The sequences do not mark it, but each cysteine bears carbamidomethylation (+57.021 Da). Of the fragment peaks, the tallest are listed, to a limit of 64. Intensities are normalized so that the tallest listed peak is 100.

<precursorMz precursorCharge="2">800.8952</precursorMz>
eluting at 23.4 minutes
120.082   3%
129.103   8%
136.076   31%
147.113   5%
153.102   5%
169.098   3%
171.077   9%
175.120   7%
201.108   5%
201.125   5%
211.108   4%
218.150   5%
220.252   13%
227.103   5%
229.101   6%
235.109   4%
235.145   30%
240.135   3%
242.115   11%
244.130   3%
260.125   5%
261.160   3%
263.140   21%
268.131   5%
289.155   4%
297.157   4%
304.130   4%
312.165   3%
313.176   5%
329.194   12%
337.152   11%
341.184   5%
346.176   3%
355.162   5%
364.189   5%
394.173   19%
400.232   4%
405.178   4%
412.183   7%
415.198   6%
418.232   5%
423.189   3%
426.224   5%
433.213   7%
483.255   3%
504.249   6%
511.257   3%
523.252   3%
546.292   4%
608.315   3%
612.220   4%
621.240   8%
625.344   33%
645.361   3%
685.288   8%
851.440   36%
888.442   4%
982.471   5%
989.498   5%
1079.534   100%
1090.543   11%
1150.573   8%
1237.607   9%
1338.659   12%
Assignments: y1 +R (175.120); y3 +PG (329.194); y4 +A (400.232); y6 +PQ (625.344); y8 +PE (851.440); y8(2+) (426.224); y9 +M (982.471); y10 +P (1079.534); y11 +A (1150.573); y12 +S (1237.607); y13 +T (1338.659); b2 +YV (263.140); b3 +T (364.189); y3-NH3 (312.165); y6-NH3 (608.315); b3-H2O (346.176); b4-H2O (433.213); b5-H2O (504.249); a2 (235.145); internal-AP (169.098); internal-PM-CO (201.108); internal-VT (201.125); internal-PE (227.103); internal-PM (229.101); internal-TSA-H2O (242.115); internal-TSA (260.125); internal-PQA (297.157); internal-EPQ-H2O (337.152); internal-EPQ (355.162); internal-PEPQA (523.252); imm. Y (136.076)
Possible peptides:
  YVTSAPMPEPQAPGR | 0.90
Molecular formula: C70H109N19O22S
Calculated mass: 1599.7715 Da
Precursor error: +2.7 ppm
Bonds covered: 10 of 14
Residues whose order the peaks leave open: Y1-V2, P8-E9, P10-Q11, P13-G14

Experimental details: Proteolytic enzyme: trypsin. MS/MS on Q Exactive HF, fragmentation by HCD.